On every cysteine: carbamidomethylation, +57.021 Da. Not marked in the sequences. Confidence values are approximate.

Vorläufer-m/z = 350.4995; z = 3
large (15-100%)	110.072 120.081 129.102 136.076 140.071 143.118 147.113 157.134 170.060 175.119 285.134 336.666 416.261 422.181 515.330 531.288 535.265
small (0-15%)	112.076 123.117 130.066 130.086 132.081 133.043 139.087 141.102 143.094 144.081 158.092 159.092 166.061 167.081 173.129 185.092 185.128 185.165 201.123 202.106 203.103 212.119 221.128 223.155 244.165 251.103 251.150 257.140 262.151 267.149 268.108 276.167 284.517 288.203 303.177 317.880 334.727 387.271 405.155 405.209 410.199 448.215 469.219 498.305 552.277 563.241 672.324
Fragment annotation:
mz,ion
110.072,Imm-H
120.081,Imm-F
133.043,Imm-C(cam)
158.092,y_1-17
175.119,y_1
203.103,a_2
223.155,int. HL-28
251.150,int. HL
257.140,int. FH-28
262.151,y_2
285.134,int. FH
336.666,y_5(2+)
405.155,y_3-17
410.199,y_6(2+)
422.181,y_3
535.265,y_4
672.324,y_5
Possible identities:
- ETFHLCSR, probability 99%
Modifications: only the fixed ones | Molecular formula: C44H68N14O14S | Mass error: +0.6 ppm | Intensity explained: 46% | Backbone bonds with an ion: 6 of 7 | Source protein: Transcription elongation factor A N-terminal and central domain-containing protein 2 (TCEANC2, Q96MN5) | Residues: 158-165 | Organism: Homo sapiens | Precursor neutral mass: 1048.477 Da | Residues whose order the peaks leave open: E1-T2

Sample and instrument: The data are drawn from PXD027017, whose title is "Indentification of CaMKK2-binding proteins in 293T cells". Source species: Homo sapiens. Recorded for this sample: strain: HEK293T; material: cells; genotype: overexpression of Flag-CaMKK2; treatment: pull-down with bait Flag-CaMKK2; extract: anti-Flag immunoprecipitate. Digestion: trypsin. Fragment spectra were generated by HCD and measured on Q Exactive.